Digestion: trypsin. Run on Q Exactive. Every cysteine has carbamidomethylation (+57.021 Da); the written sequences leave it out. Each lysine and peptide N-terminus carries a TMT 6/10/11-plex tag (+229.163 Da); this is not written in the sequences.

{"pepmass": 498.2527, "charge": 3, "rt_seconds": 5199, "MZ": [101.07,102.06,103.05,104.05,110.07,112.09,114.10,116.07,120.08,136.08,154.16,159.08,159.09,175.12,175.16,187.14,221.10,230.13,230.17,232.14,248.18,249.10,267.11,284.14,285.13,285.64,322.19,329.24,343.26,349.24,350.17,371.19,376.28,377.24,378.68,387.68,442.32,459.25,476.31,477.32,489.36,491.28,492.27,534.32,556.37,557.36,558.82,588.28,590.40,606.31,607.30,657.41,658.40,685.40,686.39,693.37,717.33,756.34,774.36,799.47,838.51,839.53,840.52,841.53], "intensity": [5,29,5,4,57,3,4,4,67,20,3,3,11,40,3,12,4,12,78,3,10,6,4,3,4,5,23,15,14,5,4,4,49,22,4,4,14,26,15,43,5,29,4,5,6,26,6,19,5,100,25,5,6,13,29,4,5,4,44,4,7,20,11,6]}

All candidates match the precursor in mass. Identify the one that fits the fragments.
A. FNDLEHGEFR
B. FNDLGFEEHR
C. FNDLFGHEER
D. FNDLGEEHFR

D, namely FNDLGEEHFR.

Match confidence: firm, 99%
Peak identities: [(175.12, "y1"), (322.19, "y2"), (459.25, "y3"), (230.13, "y3++"), (588.28, "y4"), (717.33, "y5"), (774.36, "y6"), (387.68, "y6++"), (377.24, "b1"), (491.28, "b2"), (606.31, "b3"), (285.64, "y4-H2O++"), (350.17, "y5-H2O++"), (756.34, "y6-H2O"), (378.68, "y6-H2O++"), (349.24, "a1"), (249.10, "int(EH-H2O)"), (267.11, "int(EH)"), (285.13, "int(HF)"), (102.06, "immonium E"), (110.07, "immonium H"), (112.09, "immonium R-NH3"), (120.08, "immonium F"), (230.17, "whole tag")]